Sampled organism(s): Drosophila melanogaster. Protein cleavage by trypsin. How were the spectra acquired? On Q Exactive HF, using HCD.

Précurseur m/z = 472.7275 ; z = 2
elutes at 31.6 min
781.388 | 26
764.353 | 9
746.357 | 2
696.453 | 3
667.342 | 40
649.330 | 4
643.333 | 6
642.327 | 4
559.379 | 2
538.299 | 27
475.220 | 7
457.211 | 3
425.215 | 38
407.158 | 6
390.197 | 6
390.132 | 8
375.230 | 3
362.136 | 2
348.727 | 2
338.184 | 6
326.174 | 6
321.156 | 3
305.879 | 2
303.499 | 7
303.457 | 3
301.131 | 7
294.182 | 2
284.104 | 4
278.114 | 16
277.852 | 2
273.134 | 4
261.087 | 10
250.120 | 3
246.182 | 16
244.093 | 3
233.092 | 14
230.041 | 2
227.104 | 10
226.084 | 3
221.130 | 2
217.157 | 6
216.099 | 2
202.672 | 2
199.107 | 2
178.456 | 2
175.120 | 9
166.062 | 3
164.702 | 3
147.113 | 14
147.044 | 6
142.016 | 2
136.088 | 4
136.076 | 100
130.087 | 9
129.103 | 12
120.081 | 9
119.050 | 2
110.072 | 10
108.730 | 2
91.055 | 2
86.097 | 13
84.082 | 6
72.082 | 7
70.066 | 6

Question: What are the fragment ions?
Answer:
86.10  imm L/I
136.08  imm Y
175.12  y(1)
216.10  NE-CO internal
226.08  NE-H2O internal
244.09  NE internal
250.12  a(2)
261.09  b(2)-NH3
278.11  b(2)
321.16  y(2)-NH3
338.18  y(2)
390.13  b(3)-NH3
407.16  b(3)
425.22  y(3)
538.30  y(4)
649.33  y(5)-H2O
667.34  y(5)
764.35  y(6)-NH3
781.39  y(6)

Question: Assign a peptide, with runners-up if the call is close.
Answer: YNELSYR (prob. 99%)